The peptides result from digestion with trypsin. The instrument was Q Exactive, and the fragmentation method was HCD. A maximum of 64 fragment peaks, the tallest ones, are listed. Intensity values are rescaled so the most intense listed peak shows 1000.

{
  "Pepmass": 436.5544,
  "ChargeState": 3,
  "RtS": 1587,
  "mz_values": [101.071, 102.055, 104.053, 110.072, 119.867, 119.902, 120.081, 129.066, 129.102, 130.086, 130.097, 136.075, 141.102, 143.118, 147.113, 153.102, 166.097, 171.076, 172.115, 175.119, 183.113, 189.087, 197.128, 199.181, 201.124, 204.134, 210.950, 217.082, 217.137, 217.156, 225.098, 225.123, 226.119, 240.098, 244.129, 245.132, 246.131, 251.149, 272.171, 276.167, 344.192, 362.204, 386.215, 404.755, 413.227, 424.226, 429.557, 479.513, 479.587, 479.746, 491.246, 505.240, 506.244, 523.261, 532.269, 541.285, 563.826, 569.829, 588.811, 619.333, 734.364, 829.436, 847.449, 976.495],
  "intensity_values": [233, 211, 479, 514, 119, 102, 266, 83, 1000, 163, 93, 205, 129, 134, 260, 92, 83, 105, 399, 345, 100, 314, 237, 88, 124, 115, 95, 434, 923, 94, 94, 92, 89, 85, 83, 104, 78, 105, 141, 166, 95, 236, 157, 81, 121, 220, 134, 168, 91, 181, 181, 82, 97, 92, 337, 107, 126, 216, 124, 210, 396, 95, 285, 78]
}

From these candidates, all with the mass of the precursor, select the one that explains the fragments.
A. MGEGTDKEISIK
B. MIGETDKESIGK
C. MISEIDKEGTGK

(C)

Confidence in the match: very strong
Interpreted peaks: y(1)-H2O at 129.102, a(2) at 217.137, imm M at 104.053, y(7) at 734.364, y(10) 2+ at 532.269, y(8) at 847.449, y(1) at 147.113, y(4) at 362.204, y(8) 2+ at 424.226, imm E at 102.055, y(6) at 619.333, y(9)-H2O 2+ at 479.746, y(5) at 491.246, y(1)-NH3 at 130.086, y(11) 2+ at 588.811, y(2) at 204.134, b(2) at 245.132, y(8)-H2O at 829.436, y(4)-H2O at 344.192, y(10)-H2O 2+ at 523.261, y(5) 2+ at 246.131, y(9) at 976.495